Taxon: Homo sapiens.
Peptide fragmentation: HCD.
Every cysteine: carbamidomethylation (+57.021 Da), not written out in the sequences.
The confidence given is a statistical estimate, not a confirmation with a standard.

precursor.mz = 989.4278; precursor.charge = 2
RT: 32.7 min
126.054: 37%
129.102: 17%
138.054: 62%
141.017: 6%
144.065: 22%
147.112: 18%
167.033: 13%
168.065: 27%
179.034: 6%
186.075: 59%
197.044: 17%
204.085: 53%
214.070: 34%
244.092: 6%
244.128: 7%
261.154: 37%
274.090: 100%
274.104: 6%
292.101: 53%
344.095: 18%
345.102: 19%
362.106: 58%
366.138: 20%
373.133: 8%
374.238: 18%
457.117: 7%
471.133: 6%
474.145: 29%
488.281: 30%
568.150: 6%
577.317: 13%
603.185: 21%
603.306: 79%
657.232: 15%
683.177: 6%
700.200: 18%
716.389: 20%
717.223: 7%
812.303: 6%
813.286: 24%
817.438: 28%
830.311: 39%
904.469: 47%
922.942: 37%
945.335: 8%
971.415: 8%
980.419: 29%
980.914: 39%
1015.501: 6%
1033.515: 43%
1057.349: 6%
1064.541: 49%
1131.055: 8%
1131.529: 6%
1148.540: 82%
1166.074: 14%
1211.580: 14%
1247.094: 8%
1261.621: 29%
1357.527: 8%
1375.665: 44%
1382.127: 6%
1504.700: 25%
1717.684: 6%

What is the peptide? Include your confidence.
{"DDNEENLDESTIDNLNK": "almost certain, 99%"}

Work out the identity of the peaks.
y10 at 1148.540; y5 at 603.306; y8 at 904.469; y12 at 1375.665; y9 at 1033.515; precursor-NH3²⁺ at 980.914; b7 at 830.311; y2 at 261.154; y4 at 488.281; precursor-H2O²⁺ at 980.419; y11 at 1261.621; b4 at 474.145; y7 at 817.438; y13 at 1504.700; b7-NH3 at 813.286; b5 at 603.185; y6 at 716.389; b3 at 345.102; b6-NH3 at 700.200; y3 at 374.238; y1 at 147.112; y1-H2O at 129.102; internal-NEE at 373.133; b12-H2O at 1357.527; b8 at 945.335; b6 at 717.223; b4-NH3 at 457.117; y2-NH3 at 244.128; y9-H2O at 1015.501; b9-NH3 at 1057.349; b7-H2O at 812.303; internal-NE at 244.092; b15 at 1717.684

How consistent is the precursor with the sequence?
Against the calculated m/z of 989.4296, the error is -1.8 ppm.

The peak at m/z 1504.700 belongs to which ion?
At m/z 1504.700 the ion is y13, which denotes the last 13 residues (ENLDESTIDNLNK), charge 1+.

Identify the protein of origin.
Glutaminyl-peptide cyclotransferase (QPCT, Q16769), residues 333 to 349.